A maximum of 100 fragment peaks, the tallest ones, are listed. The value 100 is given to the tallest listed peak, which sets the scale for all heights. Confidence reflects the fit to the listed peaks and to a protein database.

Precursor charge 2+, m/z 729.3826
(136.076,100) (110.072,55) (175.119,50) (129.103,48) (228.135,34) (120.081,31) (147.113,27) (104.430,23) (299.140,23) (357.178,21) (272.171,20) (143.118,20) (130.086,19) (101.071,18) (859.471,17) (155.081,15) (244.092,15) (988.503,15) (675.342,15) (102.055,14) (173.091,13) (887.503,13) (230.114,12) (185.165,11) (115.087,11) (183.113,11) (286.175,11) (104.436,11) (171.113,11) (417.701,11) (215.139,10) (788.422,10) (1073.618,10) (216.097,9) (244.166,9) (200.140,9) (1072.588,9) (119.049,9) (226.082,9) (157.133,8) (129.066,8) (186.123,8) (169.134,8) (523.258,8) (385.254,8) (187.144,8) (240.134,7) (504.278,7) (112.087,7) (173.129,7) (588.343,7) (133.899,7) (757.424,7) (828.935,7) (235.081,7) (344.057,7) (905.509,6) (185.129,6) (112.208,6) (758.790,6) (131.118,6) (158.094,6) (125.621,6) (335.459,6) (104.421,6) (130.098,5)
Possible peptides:
1. LNELEALGNTGAQK 0.99
PTMs: none
Molecular formula: C61H104N18O23
Theoretical neutral mass: 1456.7522 Da
Explained intensity: 26%
Backbone bonds with an ion: 8 of 13
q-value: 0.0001
Taxon: Bordetella bronchiseptica
Precursor neutral mass: 1456.751 Da
Order taken from the database: L1-N2, G8-N9, T10-Q13
Peak labels: 101.071 = imm(Q) | 102.055 = imm(E) | 129.103 = y1-H2O | 130.086 = y1-NH3 | 147.113 = y1 | 200.140 = a2 | 228.135 = b2 | 357.178 = b3 | 504.278 = y5 | 675.342 = y7 | 788.422 = y8 | 859.471 = y9 | 988.503 = y10

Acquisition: Organism of origin: Bordetella bronchiseptica. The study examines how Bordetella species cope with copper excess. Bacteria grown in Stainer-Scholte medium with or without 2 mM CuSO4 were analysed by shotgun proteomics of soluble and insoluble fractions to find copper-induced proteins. Experimental condition: material: cells; medium: Stainer-Scholte medium. The sample was digested using trypsin. The instrument in this experiment was Q Exactive.